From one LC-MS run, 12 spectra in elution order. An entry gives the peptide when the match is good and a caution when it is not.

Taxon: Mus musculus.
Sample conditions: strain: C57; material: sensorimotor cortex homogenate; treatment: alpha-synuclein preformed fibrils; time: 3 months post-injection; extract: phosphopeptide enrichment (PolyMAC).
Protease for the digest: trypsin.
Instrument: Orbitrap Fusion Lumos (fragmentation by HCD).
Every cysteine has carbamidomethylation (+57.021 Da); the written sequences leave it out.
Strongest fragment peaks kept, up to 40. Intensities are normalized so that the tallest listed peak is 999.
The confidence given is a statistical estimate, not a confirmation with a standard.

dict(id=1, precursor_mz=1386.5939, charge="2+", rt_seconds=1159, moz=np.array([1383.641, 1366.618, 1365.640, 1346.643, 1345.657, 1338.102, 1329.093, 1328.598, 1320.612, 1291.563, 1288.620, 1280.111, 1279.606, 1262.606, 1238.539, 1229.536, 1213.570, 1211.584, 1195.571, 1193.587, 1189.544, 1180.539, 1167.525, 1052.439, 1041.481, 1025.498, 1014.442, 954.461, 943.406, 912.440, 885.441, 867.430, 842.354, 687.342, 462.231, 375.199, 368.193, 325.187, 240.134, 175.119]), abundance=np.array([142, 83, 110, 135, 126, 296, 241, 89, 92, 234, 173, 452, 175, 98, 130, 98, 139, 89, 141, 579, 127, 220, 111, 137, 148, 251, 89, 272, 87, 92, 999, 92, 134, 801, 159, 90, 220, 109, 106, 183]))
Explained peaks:
175.119,y_1
240.134,internal PAA
368.193,internal PAAQ
375.199,y_3
462.231,y_4
687.342,y_6
867.430,y_8-H2O
885.441,y_8
912.440,b_9
954.461,y_9-H3PO4
1025.498,y_10-H3PO4
1041.481,b_10
1052.439,y_9
1193.587,y_12-H3PO4
1213.570,b_12
1291.563,y_12
1383.641,b_14-H3PO4
Shortlist: {"AKPAAQSEEETATS[+79.9663]PAAS[+79.9663]PTPQSAER": "85%", "something else": "15%"}
Protein match: Eukaryotic translation initiation factor 3 subunit B (Eif3b, Q8JZQ9)
Position in protein: 62-87
Observed mass: 2771.173 Da
Order not fixed by the main ion series: A1-E9, T11-A12, T13-S14, P15-A17, P19-T20, P21-Q22, A24-E25

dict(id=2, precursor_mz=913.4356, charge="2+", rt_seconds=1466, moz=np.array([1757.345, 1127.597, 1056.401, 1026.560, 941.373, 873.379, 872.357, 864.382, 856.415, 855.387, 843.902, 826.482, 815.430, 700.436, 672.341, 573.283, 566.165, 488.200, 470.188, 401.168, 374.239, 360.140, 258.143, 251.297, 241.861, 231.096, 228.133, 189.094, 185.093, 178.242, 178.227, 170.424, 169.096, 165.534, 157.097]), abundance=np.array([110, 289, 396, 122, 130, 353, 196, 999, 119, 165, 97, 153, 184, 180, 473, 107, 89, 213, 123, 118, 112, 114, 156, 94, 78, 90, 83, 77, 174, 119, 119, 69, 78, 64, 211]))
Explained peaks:
157.097,a_2
185.093,b_2
258.143,y_2-NH3
374.239,y_3
401.168,internal PSTD
470.188,b_5-H2O
488.200,b_5
700.436,y_6
826.482,y_8-H3PO4
1026.560,y_10-H3PO4
1127.597,y_11-H3PO4
Shortlist: {"SPSTDITAEGS[+79.9663]PTKVQK": "90%"}
Protein match: Potassium voltage-gated channel subfamily KQT member 5 (Kcnq5, Q9JK45)
Position in protein: 448-464
Observed mass: 1824.857 Da
Order not fixed by the main ion series: S1-P2, S3-D5, I6-S11, P12-K14, V15-K17

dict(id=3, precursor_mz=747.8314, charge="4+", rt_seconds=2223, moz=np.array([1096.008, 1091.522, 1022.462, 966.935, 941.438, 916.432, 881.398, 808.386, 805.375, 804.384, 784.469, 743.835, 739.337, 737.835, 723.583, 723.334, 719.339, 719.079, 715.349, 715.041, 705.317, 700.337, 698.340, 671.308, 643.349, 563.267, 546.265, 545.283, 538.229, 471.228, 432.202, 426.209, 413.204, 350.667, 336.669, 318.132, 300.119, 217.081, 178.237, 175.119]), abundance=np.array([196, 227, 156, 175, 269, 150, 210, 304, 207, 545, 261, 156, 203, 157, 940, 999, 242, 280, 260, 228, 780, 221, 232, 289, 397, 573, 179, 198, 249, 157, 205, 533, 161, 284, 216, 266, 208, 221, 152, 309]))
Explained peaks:
175.119,y_1
217.081,internal SE
350.667,b_6^2+
426.209,b_4
432.202,y_3
471.228,y_7^2+
545.283,y_4
563.267,b_5
705.317,y_5
723.334,parent-H3PO4^4+
723.583,parent-H3PO4^4+ M+1
743.835,y_12^2+
804.384,y_6
941.438,y_7
1022.462,y_18-H3PO4^2+
Shortlist: {"RGPDHHFSGS[+79.9663]TKDVSEETHVCLPCR": "30%", "RGPDHHFS[+79.9663]GSTKDVSEETHVCLPCR": "30%", "RGPDHHFSGST[+79.9663]KDVSEETHVCLPCR": "15%", "RGPDHHFSGSTKDVS[+79.9663]EETHVCLPCR": "10%"}
Localization is not certain.
Protein match: Metabotropic glycine receptor (Gpr158, Q8C419)
Position in protein: 372-396
Observed mass: 2987.296 Da

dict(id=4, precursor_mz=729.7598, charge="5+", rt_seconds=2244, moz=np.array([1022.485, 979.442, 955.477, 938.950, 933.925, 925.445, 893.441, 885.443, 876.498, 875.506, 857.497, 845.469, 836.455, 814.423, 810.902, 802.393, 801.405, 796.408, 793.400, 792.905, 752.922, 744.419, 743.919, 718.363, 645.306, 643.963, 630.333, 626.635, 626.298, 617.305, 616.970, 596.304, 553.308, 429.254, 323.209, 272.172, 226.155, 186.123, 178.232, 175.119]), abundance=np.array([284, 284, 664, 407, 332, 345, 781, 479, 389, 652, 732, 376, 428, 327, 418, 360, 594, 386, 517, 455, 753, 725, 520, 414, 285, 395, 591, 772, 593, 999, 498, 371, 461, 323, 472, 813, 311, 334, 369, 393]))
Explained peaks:
175.119,y_1
272.172,y_2
323.209,internal PPK
429.254,y_8-H3PO4^2+
626.298,b_17^3+
626.635,b_17^3+ M+1
743.919,y_15-H3PO4^2+
744.419,y_15-H3PO4^2+ M+1
792.905,y_15^2+
793.400,y_15^2+ M+1
801.405,b_15-H2O^2+
857.497,y_8-H3PO4
885.443,b_9
938.950,b_17^2+
955.477,y_8
1022.485,b_19-NH3^2+
Shortlist: {"ARPSSPSTTWHRPASPCPSPGPGHALPPKPPS[+79.9663]PR": "50%", "something else": "50%"}
Observed mass: 3643.763 Da

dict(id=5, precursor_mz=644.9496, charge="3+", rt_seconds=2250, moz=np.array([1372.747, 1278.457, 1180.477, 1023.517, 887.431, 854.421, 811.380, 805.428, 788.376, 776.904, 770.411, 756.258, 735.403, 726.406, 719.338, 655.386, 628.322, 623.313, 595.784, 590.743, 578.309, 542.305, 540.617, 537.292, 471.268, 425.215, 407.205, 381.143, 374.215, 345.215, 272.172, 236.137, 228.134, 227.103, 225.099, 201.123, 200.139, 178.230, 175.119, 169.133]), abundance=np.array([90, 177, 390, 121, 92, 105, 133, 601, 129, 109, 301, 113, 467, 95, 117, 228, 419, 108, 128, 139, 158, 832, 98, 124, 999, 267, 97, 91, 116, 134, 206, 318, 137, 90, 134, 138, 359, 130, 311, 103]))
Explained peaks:
175.119,y_1
201.123,internal SL
225.099,b_2
236.137,y_4^2+
374.215,y_3
407.205,b_4-H2O
425.215,b_4
471.268,y_4
542.305,y_5
590.743,b_11-H3PO4^2+
623.313,b_6
655.386,y_6
770.411,y_7
1180.477,b_11-H3PO4
1278.457,b_11
Shortlist: {"HSSLPTES[+79.9663]DEDIAPAQR": "95%"}
Protein match: AP-3 complex subunit delta-1 (Ap3d1, O54774)
Position in protein: 753-769
Observed mass: 1931.827 Da
Order not fixed by the main ion series: H1-S2, S3-L4, P5-T6, E7-E10, A15-Q16

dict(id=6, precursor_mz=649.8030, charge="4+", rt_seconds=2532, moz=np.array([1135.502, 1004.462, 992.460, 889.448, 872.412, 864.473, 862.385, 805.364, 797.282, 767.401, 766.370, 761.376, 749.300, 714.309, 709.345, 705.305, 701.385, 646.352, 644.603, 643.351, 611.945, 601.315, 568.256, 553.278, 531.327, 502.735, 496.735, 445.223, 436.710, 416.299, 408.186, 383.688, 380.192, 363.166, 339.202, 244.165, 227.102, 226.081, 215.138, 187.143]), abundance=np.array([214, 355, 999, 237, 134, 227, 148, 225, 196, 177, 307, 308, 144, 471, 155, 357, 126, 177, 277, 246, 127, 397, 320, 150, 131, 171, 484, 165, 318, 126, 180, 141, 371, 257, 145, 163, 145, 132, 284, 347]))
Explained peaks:
226.081,b_2-H2O
244.165,y_2
339.202,internal PLQ
383.688,y_7^2+
496.735,y_9^2+
553.278,y_10^2+
709.345,y_6
766.370,y_7
992.460,y_9
Shortlist: {"QDSQGQKT[+79.9663]EPLQALPEGPAHCPK": "30%", "QDS[+79.9663]QGQKTEPLQALPEGPAHCPK": "25%", "something else": "45%"}
Localization is not certain.
Observed mass: 2595.183 Da

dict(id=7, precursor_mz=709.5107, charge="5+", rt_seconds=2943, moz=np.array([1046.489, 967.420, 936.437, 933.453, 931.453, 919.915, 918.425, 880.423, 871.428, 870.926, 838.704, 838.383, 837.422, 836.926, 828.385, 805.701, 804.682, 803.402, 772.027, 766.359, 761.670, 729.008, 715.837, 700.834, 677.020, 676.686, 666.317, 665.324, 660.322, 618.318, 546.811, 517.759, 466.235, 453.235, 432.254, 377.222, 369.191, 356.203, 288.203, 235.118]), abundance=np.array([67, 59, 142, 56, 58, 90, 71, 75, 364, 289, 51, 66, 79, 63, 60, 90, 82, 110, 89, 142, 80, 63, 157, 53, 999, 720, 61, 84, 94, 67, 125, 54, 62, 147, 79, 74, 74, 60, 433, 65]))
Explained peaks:
432.254,y_4
466.235,y_10^2+
517.759,b_10-H3PO4^2+
618.318,y_6
761.670,y_22^3+
766.359,y_15^2+
803.402,y_9
804.682,y_23^3+
838.383,b_8
931.453,y_10
933.453,b_9-H2O
1046.489,y_11
Shortlist: {"APHWTSASLT[+79.9663]EAAAHPHS[+79.9663]PEMKDQGGAGEGLSR": "35%", "APHWTS[+79.9663]ASLTEAAAHPHS[+79.9663]PEMKDQGGAGEGLSR": "20%", "APHWT[+79.9663]SASLTEAAAHPHS[+79.9663]PEMKDQGGAGEGLSR": "15%", "APHWTSAS[+79.9663]LTEAAAHPHS[+79.9663]PEMKDQGGAGEGLSR": "15%", "something else": "15%"}
Localization is not certain.
Protein match: Microtubule-associated protein 2 (Map2, P20357)
Position in protein: 11-43
Observed mass: 3542.517 Da

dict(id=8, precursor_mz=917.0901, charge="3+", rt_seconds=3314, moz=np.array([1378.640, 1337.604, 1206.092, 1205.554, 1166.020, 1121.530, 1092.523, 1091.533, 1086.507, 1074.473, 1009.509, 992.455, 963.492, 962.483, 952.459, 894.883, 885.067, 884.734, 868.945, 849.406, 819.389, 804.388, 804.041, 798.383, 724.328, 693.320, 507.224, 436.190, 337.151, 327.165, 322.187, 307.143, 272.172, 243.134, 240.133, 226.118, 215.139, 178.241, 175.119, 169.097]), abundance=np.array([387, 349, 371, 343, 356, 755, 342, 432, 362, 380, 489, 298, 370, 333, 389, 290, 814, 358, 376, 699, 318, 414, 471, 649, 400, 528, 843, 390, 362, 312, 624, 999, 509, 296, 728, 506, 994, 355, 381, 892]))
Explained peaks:
215.139,a_2
240.133,internal PAA
243.134,b_2
307.143,y_2
327.165,internal PAAS
436.190,y_3
507.224,y_4
693.320,y_6
849.406,y_8
962.483,y_9
963.492,y_9 M+1
1091.533,y_10
1205.554,y_22^2+
Shortlist: {"LEPAASSLS[+79.9663]PDHKNMEIGVSVAECK": "65%", "LEPAAS[+79.9663]SLSPDHKNMEIGVSVAECK": "15%", "LEPAASS[+79.9663]LSPDHKNMEIGVSVAECK": "10%"}
Localization is not certain.
Protein match: PALM2-AKAP2 fusion protein (Pakap, O54931)
Position in protein: 183-207
Observed mass: 2748.248 Da

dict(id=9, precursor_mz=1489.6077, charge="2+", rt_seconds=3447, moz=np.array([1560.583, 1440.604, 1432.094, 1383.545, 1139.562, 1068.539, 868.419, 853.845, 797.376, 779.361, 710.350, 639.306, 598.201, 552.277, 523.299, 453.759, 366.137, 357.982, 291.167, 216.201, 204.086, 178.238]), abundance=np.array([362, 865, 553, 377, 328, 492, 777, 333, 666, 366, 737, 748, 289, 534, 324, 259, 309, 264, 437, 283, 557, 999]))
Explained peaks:
291.167,y_3
552.277,y_6
639.306,y_7
710.350,y_8
779.361,y_9-H2O
797.376,y_9
868.419,y_10
1068.539,y_12
1139.562,y_13
1432.094,y_28^2+
1440.604,parent-H3PO4^2+
Shortlist: {"DS[+79.9663]QDTSAEQSDHDDEVASLASASGGFGSK": "30%", "DSQDTS[+79.9663]AEQSDHDDEVASLASASGGFGSK": "20%", "DSQDTSAEQS[+79.9663]DHDDEVASLASASGGFGSK": "20%", "DSQDT[+79.9663]SAEQSDHDDEVASLASASGGFGSK": "15%"}
Localization is not certain.
Protein match: Enhancer of mRNA-decapping protein 4 (Edc4, Q3UJB9)
Position in protein: 875-903
Observed mass: 2977.201 Da

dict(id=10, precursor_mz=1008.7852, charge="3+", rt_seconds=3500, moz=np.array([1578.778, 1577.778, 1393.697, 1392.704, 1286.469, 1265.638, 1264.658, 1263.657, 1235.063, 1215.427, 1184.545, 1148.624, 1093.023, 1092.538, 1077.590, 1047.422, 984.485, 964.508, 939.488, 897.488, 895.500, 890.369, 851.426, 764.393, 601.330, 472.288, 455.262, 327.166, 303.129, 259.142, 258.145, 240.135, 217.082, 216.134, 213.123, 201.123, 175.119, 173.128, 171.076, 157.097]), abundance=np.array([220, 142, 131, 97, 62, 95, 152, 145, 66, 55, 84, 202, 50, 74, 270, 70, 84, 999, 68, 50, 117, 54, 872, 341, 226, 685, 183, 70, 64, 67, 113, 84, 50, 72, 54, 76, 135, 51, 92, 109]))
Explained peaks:
157.097,b_2
173.128,internal VT-CO
175.119,y_1
201.123,internal VT
216.134,internal SK
217.082,internal SE
240.135,b_3-H2O
258.145,b_3
259.142,y_2-NH3
303.129,internal TSN
327.166,b_4-H2O
455.262,y_4-NH3
472.288,y_4
601.330,y_5
764.393,y_6
851.426,y_7
964.508,y_8
1047.422,b_11-H3PO4
1077.590,y_9
1148.624,y_10
1263.657,y_11
1264.658,y_11 M+1
1392.704,y_12
1393.697,y_12 M+1
1577.778,y_14
1578.778,y_14 M+1
Shortlist: {"GVTSNTS[+79.9663]DSESSSKGQEDAILSYEPVTR": "25%", "GVTSNTSDS[+79.9663]ESSSKGQEDAILSYEPVTR": "20%", "GVTSNTSDSES[+79.9663]SSKGQEDAILSYEPVTR": "15%", "GVTSNTSDSESS[+79.9663]SKGQEDAILSYEPVTR": "10%", "something else": "30%"}
Localization is not certain.
Observed mass: 3023.334 Da

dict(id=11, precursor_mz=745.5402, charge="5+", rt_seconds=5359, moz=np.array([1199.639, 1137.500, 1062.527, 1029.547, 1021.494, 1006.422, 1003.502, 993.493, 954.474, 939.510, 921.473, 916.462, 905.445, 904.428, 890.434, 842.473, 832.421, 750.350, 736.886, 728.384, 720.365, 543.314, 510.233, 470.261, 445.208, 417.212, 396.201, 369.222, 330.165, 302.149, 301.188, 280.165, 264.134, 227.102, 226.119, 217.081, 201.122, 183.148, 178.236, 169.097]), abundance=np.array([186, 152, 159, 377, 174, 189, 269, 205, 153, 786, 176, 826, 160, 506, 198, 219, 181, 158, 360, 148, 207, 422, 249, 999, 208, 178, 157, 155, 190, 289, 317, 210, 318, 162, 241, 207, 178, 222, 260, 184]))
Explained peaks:
396.201,b_8^2+
470.261,y_9^2+
510.233,b_5
543.314,y_5
720.365,b_7
728.384,y_7-NH3
842.473,y_8
939.510,y_9
Shortlist: {"GHDLSPLASDILTNTSGSMDEGDDY[+79.9663]LPPTTPAVEK": "30%", "GHDLSPLAS[+79.9663]DILTNTSGSMDEGDDYLPPTTPAVEK": "15%", "something else": "55%"}
Localization is not certain.
Observed mass: 3722.665 Da

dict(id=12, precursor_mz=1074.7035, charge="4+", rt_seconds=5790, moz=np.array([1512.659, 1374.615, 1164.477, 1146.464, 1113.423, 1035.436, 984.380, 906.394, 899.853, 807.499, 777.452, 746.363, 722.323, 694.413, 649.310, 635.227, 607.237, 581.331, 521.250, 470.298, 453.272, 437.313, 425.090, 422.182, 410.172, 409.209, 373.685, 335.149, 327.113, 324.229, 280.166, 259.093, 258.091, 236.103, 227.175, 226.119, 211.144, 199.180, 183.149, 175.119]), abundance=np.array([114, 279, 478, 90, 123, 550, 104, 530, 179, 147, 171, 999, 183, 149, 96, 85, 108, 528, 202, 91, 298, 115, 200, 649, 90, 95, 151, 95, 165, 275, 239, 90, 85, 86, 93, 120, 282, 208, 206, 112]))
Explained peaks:
175.119,y_1
183.149,internal IP-CO
199.180,a_2
211.144,internal IP
226.119,internal QP
227.175,b_2
258.091,internal PC
259.093,internal EE
324.229,b_3
335.149,y_2
373.685,y_6^2+
410.172,internal FFD
422.182,y_3
425.090,internal PCS[+79.9663]
437.313,b_4
453.272,internal PLLE
521.250,y_4
581.331,internal PLLEQ
635.227,internal PCS[+79.9663]PL
649.310,y_5
722.323,y_12-H3PO4^2+
746.363,y_6
807.499,b_7
899.853,y_14^2+
906.394,y_7
984.380,y_16-NH3^2+
1035.436,y_8
1146.464,y_9-H2O
1164.477,y_9
1374.615,y_11
Shortlist: {"LIPLLEQPVTEDDS[+79.9663]EEEFFDAPCS[+79.9663]PLEECPQVSCR": "55%", "LIPLLEQPVT[+79.9663]EDDSEEEFFDAPCS[+79.9663]PLEECPQVSCR": "35%"}
Localization is not certain.
Protein match: Intermembrane lipid transfer protein VPS13A (Vps13a, Q5H8C4)
Position in protein: 822-856
Observed mass: 4294.785 Da